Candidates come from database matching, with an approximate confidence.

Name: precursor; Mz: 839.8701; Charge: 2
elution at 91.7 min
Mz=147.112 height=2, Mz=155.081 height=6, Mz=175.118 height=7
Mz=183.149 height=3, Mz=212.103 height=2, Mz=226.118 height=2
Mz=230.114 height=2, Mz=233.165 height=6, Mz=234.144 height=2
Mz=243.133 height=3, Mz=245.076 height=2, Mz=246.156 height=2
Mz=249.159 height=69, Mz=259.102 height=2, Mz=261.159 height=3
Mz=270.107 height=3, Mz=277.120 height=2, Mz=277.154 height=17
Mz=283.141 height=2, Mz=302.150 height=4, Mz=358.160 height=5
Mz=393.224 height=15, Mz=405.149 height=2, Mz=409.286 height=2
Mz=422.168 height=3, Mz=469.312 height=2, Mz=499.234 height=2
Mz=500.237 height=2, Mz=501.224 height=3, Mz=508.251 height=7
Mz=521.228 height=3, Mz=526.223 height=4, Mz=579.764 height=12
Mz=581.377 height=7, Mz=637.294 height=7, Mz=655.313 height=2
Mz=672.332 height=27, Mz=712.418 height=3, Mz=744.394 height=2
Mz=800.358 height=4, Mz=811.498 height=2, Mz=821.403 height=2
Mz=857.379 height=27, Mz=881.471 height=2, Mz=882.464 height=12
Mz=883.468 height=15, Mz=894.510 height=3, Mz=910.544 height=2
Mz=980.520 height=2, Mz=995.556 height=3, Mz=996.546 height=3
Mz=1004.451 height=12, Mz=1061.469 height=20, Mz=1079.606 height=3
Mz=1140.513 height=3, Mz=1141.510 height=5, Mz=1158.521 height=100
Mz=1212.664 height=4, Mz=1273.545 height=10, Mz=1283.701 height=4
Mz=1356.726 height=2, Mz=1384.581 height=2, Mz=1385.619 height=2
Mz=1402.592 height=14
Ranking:
1. YIEDPGFGYEDFAR (0.99)
Theoretical neutral mass: 1677.7311 Da
Intensity explained: 70%
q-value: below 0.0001
Taxon: Homo sapiens
Observed mass: 1677.726 Da
Order taken from the database: Y1-I2
Fragment matches: 175.118 y1, 246.156 y2, 393.224 y3, 508.251 y4, 637.294 y5, 800.358 y6, 857.379 y7, 1004.451 y8, 1061.469 y9, 1158.521 y10, 579.764 y10^2+, 1273.545 y11, 1402.592 y12, 277.154 b2, 521.228 b4, 1140.513 y10-H2O, 1384.581 y12-H2O, 249.159 a2, 155.081 PG internal, 243.133 IE internal, 245.076 ED internal, 270.107 DPG internal, 302.150 PGF internal, 358.160 IED internal

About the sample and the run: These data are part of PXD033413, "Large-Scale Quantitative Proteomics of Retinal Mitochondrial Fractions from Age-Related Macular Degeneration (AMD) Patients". The origin of the sample is Homo sapiens. Sample conditions: material: retinal pigment epithelium, organelle-enriched fraction; clinical group: no AMD (Minnesota Grading System stage 1). The protein sample was treated with trypsin for digestion. These spectra were measured on Orbitrap Fusion Lumos.